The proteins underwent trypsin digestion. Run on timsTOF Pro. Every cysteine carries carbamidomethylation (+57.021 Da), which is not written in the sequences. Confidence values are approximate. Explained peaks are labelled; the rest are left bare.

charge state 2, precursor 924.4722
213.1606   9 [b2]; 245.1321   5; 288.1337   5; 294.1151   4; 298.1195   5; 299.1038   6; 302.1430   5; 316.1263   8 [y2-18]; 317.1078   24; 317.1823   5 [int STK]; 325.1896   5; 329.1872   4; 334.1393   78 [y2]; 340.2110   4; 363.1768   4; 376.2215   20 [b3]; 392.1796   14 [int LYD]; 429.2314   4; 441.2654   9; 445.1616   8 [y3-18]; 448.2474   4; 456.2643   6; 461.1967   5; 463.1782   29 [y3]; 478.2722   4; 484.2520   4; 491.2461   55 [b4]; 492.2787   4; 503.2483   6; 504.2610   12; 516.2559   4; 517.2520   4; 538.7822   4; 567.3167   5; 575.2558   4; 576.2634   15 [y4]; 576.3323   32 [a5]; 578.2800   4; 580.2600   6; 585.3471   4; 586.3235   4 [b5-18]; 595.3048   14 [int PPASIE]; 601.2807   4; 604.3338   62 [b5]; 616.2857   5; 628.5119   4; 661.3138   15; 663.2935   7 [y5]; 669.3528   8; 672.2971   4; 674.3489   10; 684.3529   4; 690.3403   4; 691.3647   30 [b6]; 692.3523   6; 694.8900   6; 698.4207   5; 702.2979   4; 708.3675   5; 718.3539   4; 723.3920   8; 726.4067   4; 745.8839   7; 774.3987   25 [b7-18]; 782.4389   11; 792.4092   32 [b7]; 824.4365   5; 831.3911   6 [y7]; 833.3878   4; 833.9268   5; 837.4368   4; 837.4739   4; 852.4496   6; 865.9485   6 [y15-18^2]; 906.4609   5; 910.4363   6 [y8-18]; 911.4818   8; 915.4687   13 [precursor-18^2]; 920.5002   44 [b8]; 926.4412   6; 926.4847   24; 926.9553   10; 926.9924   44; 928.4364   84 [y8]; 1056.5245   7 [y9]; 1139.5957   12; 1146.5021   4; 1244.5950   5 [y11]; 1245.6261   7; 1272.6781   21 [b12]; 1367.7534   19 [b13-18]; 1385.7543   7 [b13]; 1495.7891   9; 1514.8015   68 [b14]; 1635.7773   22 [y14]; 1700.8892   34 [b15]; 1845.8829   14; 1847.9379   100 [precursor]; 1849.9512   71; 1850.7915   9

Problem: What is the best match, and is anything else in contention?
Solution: VLYDISTKPPASIEWE
Confidence: confident, 99%
Not ruled out: nothing close

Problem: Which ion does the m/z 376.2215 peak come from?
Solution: m/z 376.2215 = b3; the first 3 residues (VLY), charge 1+.

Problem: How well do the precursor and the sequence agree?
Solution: Expected m/z 924.4749; deviation -2.9 ppm.

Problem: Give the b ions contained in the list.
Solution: b2, b3, b4, b5, b6, b7, b8, b12, b13, b14 and b15.

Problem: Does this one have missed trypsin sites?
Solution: None present.